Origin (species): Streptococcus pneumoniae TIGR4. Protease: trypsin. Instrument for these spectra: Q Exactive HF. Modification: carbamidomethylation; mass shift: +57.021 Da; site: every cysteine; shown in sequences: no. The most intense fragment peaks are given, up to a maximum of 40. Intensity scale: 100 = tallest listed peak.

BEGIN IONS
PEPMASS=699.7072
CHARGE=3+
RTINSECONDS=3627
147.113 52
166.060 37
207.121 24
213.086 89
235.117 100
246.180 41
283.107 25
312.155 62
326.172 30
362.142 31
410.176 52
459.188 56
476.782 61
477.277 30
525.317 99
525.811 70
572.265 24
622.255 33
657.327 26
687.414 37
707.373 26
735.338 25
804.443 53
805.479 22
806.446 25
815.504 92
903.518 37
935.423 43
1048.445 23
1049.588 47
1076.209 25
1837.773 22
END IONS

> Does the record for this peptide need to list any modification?
Yes. What should be reported: oxidation on M5.

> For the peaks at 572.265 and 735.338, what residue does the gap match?
The match is tyrosine (Y): gap 163.073, residue mass 163.063.

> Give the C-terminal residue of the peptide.
K, that is, lysine.

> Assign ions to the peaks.
147.113: y1 +K, 246.180: y2 +V, 687.414: y6, 815.504: y7 +K, 476.782: y8++ +H, 525.317: y9++ +P, 326.172: b3 +IPD, 572.265: b5 +VM[Oxidation], 735.338: b6 +Y, 312.155: internal PDV, 410.176: internal VM[Oxidation]Y, 459.188: internal PDVM[Oxidation], 622.255: internal PDVM[Oxidation]Y

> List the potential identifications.
IPDVM[Oxidation]YVVDPHKEQIAVK [near certain]

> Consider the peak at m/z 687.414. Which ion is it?
m/z 687.414 is due to y6, that is, the last 6 residues (EQIAVK), charge 1+.

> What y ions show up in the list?
y1, y2, y6, y7, y8 and y9.